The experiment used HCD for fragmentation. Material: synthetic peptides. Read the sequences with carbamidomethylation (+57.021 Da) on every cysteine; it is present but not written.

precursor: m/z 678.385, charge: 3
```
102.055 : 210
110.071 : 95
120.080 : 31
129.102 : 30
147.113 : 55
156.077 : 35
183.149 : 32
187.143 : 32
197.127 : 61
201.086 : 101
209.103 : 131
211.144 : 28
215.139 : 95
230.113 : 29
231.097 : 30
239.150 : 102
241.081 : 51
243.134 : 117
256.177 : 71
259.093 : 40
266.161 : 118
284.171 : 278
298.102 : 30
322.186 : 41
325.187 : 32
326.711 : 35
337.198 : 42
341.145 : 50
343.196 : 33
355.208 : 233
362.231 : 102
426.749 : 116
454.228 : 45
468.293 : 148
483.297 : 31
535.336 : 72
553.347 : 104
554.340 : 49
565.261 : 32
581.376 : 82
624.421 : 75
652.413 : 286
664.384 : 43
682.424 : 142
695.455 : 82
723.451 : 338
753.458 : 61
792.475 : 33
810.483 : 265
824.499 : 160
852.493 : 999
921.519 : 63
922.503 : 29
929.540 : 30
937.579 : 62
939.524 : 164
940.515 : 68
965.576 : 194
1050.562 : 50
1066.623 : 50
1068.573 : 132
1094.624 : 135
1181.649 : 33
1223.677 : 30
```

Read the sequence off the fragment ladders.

The precursor m/z of 678.385 at charge 3+ translates to a neutral mass of 2032.133 Da.

The y ladder begins at 19.018 (water plus a proton) and is read from the C-terminus:
y1 147.113: +128.095 = K
y2 284.171: +137.058 = H
y3 355.208: +71.037 = A
y4 468.293: +113.085 = L/I
y5 581.376: +113.083 = L/I
y6 682.424: +101.048 = T
y7 753.458: +71.034 = A
y8 810.483: +57.025 = G
y9 939.524: +129.041 = E
y10 1068.573: +129.049 = E
y11 1181.649: +113.076 = L/I
Beyond the last y ion, up to the whole peptide (MH+): 851.49 = an open gap

The b ions, taken from the N-terminus, build up from a proton (1.007):
b2 256.177: +255.170 = maybe R + V; order not shown
b 553.347: +297.170 = an open gap
b 652.413: +99.066 = V
b 723.451: +71.038 = A
b 852.493: +129.042 = E
b 965.576: +113.083 = L/I
b 1094.624: +129.048 = E

That gives {255.170}{297.170}VAELEEGATLLAHK; these steps do not settle the rest. Read L as L or I.

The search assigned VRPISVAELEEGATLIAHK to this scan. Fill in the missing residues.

Gap 255.170 -> VR (255.170)
Gap 297.170 -> PIS (297.169)
Its calculated mass is 2032.132 Da, and the precursor gives 2032.133.

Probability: 98%
Ion assignments:
  102.055 Imm-E
  110.071 Imm-H
  120.080 b2-NH3++
  129.102 y1-H2O
  147.113 y1
  183.149 internal PI-CO
  187.143 internal TL-CO
  197.127 internal TL-H2O
  201.086 internal AE
  209.103 internal AH
  211.144 internal PI
  215.139 internal TL
  230.113 internal GAT
  231.097 internal EE-CO
  239.150 b2-NH3
  241.081 internal EE-H2O
  243.134 internal EL
  256.177 b2
  259.093 internal EE
  266.161 y2-H2O
  284.171 y2
  322.186 internal IAH
  326.711 b6++
  337.198 y3-H2O
  343.196 internal GATL
  355.208 y3
  362.231 b7++
  426.749 b8++
  468.293 y4
  483.297 b9++
  535.336 b5-H2O
  553.347 b5
  581.376 y5
  624.421 a6
  652.413 b6
  682.424 y6
  695.455 a7
  723.451 b7
  753.458 y7
  792.475 y8-H2O
  810.483 y8
  824.499 a8
  852.493 b8
  921.519 y9-H2O
  922.503 y9-NH3
  937.579 a9
  939.524 y9
  965.576 b9
  1050.562 y10-H2O
  1066.623 a10
  1068.573 y10
  1094.624 b10
  1181.649 y11